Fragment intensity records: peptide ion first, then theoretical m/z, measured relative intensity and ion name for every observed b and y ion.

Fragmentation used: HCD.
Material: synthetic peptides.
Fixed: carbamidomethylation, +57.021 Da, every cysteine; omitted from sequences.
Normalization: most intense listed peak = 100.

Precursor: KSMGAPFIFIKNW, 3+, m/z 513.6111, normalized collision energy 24
205.097	4	y1+
280.663	3	y4++
286.647	13	b6++
319.140	6	y2+
354.197	28	y5++
360.181	5	b7++
410.739	10	y6++
416.723	6	b8++
447.235	22	y3+
475.233	23	b5+
490.257	3	b9++
532.800	5	y8++
560.319	36	y4+
572.286	9	b6+
610.847	1	b11++
667.868	6	b12++
707.388	77	y5+
719.354	100	b7+
820.472	13	y6+
832.439	37	b8+
967.540	1	y7+
979.507	5	b9+
1092.591	1	b10+

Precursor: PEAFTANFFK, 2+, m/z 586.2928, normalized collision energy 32
147.113	13	y1+
227.103	91	b2+
294.181	21	y2+
298.140	47	b3+
437.727	1	y7++
441.250	17	y3+
445.208	6	b4+
546.256	4	b5+
555.293	20	y4+
617.293	7	b6+
626.330	21	y5+
727.377	38	y6+
731.336	9	b7+
874.446	40	y7+
878.404	5	b8+
945.483	100	y8+
1025.473	1	b9+
1074.526	52	y9+

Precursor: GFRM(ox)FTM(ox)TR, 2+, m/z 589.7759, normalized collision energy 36
175.119	100	y1+
205.097	27	b2+
276.167	25	y2+
361.198	38	b3+
423.202	22	y3+
524.250	12	y4+
671.318	13	y5+

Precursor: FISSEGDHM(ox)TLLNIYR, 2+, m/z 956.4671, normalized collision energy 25
175.119	22	y1+
261.160	16	b2+
338.182	24	y2+
348.192	7	b3+
451.266	15	y3+
564.266	8	b5+
565.309	32	y4+
588.813	16	y9++
646.327	2	y10++
674.838	16	y11++
678.393	24	y5+
736.315	12	b7+
739.359	9	y12++
782.875	31	y13++
791.477	20	y6+
826.391	100	y14++
873.374	19	b8+
882.933	11	y15++
892.525	29	y7+
1020.409	15	b9+
1039.560	21	y8+
1121.457	8	b10+
1176.619	20	y9+
1234.541	13	b11+
1291.646	5	y10+
1347.625	13	b12+
1348.668	27	y11+
1461.668	9	b13+
1477.710	4	y12+
1564.742	3	y13+
1574.752	8	b14+
1651.774	12	y14+
1737.815	6	b15+

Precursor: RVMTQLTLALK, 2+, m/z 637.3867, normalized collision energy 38
147.113	100	y1+
260.197	52	y2+
331.234	9	y3+
365.207	4	b6++
387.217	3	b3+
415.731	15	b7++
616.324	40	b5+
729.408	48	b6+
830.455	66	b7+
943.539	22	b8+
1014.576	24	b9+
1127.661	6	b10+

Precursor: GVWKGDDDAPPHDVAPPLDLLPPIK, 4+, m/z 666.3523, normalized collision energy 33
147.113	4	y1+
157.097	1	b2+
227.655	1	y4++
260.197	1	y2+
284.197	1	y5++
343.176	2	b3+
357.250	10	y3+
437.190	1	b8++
454.302	80	y4+
464.206	1	b13+++
471.271	1	b4+
472.709	1	b9++
497.228	1	b14+++
503.321	1	y9++
520.907	1	b15+++
521.235	1	b10++
551.847	9	y10++
553.258	2	b16+++
567.386	12	y5+
638.291	4	b12++
643.320	2	b6+
680.471	7	y6+
695.805	15	b13++
745.339	19	b14++
758.347	2	b7+
780.857	100	b15++
795.497	31	y7+
829.384	4	b16++
873.374	6	b8+
908.582	6	y8+
934.452	1	b18++
944.411	6	b9+
991.966	11	b19++
1005.634	6	y9+
1048.508	2	b20++
1560.708	4	b15+

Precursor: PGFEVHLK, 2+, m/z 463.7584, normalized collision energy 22
147.113	40	y1+
155.081	47	b2+
260.197	35	y2+
302.150	13	b3+
334.164	22	b6++
390.706	23	b7++
397.256	18	y3+
431.193	16	b4+
496.324	21	y4+
625.367	35	y5+
667.320	40	b6+
772.435	56	y6+
780.404	35	b7+
829.457	100	y7+

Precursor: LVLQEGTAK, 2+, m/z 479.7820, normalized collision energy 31
147.113	5	y1+
213.160	41	b2+
218.150	3	y2+
317.164	1	y6++
319.198	2	y3+
326.244	2	b3+
373.706	12	y7++
376.219	10	y4+
423.240	1	y8++
505.262	21	y5+
633.320	25	y6+
746.404	100	y7+
845.473	14	y8+